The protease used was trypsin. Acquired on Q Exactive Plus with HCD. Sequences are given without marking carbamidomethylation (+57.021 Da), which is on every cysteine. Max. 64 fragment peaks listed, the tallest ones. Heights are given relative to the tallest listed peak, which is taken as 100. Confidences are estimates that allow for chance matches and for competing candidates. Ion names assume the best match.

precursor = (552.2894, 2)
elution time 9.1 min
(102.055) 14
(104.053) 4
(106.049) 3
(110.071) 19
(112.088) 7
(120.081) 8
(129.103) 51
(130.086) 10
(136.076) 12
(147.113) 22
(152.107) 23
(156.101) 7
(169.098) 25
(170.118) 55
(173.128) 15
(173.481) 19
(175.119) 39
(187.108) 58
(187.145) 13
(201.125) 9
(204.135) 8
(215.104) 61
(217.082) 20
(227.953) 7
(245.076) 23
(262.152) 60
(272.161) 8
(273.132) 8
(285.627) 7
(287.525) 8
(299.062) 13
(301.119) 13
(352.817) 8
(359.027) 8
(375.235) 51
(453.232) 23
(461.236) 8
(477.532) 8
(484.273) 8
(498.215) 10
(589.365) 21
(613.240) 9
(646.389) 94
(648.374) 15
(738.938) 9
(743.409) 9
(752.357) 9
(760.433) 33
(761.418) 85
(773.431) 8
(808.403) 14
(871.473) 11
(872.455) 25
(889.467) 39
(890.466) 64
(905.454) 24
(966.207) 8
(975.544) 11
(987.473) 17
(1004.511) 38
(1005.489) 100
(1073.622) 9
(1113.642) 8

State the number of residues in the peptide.
9 residues.

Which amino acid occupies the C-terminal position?
R, arginine.

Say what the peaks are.
immonium E (102.055); immonium R-NH3 (112.088); y1 (175.119); a2 (187.108); b2 (215.104); y2 (262.152); y3 (375.235); y4 (589.365); y5 (646.389); y6-NH3 (743.409); y6 (760.433); y7-H2O (871.473); y7-NH3 (872.455); y7 (889.467); y8-NH3 (987.473); y8 (1004.511)

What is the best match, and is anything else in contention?
1) VDENGK[hydroxyisobutyryl]ISR, 90%